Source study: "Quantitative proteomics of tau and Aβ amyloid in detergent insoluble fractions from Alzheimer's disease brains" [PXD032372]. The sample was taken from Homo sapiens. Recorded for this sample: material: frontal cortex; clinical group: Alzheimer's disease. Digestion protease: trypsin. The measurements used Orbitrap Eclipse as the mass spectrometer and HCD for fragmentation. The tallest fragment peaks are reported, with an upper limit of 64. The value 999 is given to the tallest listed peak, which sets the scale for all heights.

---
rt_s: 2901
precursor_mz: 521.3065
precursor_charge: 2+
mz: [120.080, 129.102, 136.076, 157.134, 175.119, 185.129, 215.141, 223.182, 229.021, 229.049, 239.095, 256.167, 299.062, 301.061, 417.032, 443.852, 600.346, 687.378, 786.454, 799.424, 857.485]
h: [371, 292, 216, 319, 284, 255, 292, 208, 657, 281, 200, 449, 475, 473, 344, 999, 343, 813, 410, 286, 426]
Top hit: ALAVSGGTLPR [0.99]
Elemental formula: C45H80N14O14
Calculated mass: 1040.5978 Da
Error: +0.6 ppm
Cleavages seen: 5 of 10
Protein's organism: Homo sapiens
Measured neutral mass: 1040.598 Da
Residues whose order the peaks leave open: A1-L2, G6-P10
Fragment matches: a2 157.134, y1 175.119, b2 185.129, b3 256.167, y6 600.346, y7 687.378, y8 786.454, y9 857.485